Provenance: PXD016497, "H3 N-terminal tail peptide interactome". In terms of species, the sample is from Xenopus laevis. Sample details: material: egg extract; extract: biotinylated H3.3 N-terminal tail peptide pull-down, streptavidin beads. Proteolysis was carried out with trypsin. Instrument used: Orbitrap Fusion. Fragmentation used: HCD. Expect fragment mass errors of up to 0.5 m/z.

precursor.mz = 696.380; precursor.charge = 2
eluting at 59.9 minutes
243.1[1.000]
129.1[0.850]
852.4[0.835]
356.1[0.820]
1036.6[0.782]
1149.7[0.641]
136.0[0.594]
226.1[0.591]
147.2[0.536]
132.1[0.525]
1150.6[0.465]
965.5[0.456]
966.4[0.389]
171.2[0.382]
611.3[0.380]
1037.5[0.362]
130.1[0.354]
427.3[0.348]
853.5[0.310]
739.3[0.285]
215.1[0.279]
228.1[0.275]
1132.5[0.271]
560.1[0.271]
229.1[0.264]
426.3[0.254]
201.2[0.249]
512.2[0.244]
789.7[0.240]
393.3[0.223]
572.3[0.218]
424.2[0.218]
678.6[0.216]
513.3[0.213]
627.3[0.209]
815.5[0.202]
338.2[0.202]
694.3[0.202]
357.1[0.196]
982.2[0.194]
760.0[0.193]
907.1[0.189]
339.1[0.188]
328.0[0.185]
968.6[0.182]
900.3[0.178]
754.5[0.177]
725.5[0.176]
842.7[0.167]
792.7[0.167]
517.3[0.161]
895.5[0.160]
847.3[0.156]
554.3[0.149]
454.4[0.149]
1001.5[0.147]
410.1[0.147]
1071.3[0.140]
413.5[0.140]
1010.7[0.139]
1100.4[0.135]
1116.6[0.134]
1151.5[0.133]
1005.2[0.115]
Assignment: NQLAILQVSYDK 99%
Elemental formula: C62H102N16O20 | Monoisotopic mass: 1390.7456 Da | Organism: Xenopus laevis | Observed mass: 1390.745 Da | Residues whose order the peaks leave open: N1-Q2, S9-D11
Peak labels:
ion	m/z
y1-H2O	129.1
Y immonium	136.0
y1	147.2
a2	215.1
b2-NH3	226.1
b2	243.1
b3-H2O	338.2
b3	356.1
b3 iso1	357.1
b4-NH3	410.1
y4	512.2
y5	611.3
y6	739.3
y7	852.4
y7 iso1	853.5
y8	965.5
y9	1036.6
y9 iso1	1037.5
y10	1149.7
y10 iso1	1150.6